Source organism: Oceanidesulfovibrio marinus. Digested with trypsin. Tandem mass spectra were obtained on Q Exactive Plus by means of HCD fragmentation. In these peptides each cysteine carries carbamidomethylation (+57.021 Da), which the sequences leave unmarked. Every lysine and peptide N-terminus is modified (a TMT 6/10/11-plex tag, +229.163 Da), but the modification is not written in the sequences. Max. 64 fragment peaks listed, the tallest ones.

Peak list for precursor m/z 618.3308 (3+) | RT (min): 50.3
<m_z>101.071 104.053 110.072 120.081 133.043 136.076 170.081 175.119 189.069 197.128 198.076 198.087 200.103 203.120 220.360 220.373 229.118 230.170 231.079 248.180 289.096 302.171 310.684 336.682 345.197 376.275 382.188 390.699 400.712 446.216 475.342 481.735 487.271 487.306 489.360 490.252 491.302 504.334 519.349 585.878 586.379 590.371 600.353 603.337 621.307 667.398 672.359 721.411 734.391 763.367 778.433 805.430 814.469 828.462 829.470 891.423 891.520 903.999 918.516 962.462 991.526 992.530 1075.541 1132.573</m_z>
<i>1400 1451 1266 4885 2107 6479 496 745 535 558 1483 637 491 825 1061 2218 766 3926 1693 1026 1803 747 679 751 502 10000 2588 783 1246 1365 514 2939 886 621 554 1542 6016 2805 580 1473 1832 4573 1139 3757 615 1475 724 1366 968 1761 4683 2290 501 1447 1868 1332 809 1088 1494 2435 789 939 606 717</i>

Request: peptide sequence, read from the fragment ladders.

In neutral form, the 3+ precursor at m/z 618.3308 has a mass of 1851.971 Da.

Starting from water plus a proton (19.018), the y series reads from the C-terminus:
y1 376.275: +357.257 = K(+229.16)
y2 491.302: +115.027 = D
y3 590.371: +99.069 = V
y4 721.411: +131.040 = M
y5 778.433: +57.022 = G
y6 891.520: +113.087 = L/I
Intact peptide (MH+) less the final y ion: 961.46 = residues not identified by this step

b series, N-terminal residue first, counted from a proton (1.007):
b2 490.252: +489.245 = possibly E + M, after taking off the terminal +229.16 (order not shown)
b3 603.337: +113.085 = L/I
b4 763.367: +160.030 = C(+57.02)
b5 891.423: +128.056 = Q
b6 962.462: +71.039 = A
b7 1075.541: +113.079 = L/I
b8 1132.573: +57.032 = G

Together the steps give (489.245 Da)LCQALGMVDK, with each open stretch written as its mass. Each L may be isoleucine.

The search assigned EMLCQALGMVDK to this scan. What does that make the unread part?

Gap 489.245 -> [TMT6plex]-EM (489.246)
Calculated mass 1851.966 Da; observed 1851.971 Da.

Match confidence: 99%
Peak assignments: 376.275 = y1; 491.302 = y2; 590.371 = y3; 721.411 = y4; 778.433 = y5; 891.520 = y6; 490.252 = b2; 603.337 = b3; 763.367 = b4; 891.423 = b5; 962.462 = b6; 1075.541 = b7; 1132.573 = b8; 101.071 = imm Q; 104.053 = imm M; 133.043 = imm C(cam); 230.170 = tag ion